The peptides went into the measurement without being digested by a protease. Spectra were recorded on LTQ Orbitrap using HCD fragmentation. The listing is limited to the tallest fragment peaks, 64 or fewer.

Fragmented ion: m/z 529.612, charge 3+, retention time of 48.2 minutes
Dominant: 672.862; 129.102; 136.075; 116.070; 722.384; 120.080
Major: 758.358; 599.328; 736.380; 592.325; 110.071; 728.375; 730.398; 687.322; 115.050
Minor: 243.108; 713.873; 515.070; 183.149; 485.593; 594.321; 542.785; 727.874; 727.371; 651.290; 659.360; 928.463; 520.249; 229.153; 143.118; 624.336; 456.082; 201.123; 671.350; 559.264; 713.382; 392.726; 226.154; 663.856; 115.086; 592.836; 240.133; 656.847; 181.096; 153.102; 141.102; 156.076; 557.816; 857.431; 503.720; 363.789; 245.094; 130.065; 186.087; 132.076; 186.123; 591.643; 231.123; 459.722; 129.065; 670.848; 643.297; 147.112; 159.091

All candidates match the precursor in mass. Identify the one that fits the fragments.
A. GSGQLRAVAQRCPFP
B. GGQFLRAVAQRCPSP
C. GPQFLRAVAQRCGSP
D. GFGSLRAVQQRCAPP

B, namely GGQFLRAVAQRCPSP.

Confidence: 99%
Fragment assignments: 116.070 = y1+, 559.264 = y5+, 687.322 = y6+, 758.358 = y7+, 857.431 = y8+, 928.463 = y9+, 542.785 = y10++, 599.328 = y11++, 672.862 = y12++, 115.050 = b2+, 243.108 = b3+, 659.360 = b6+, 730.398 = b7+, 592.836 = b11++, 736.380 = b14++, 663.856 = y12-H2O++, 728.375 = y13-NH3++, 727.371 = b14-H2O++, 727.874 = b14-NH3++, 186.087 = internal GQ, 120.080 = F immonium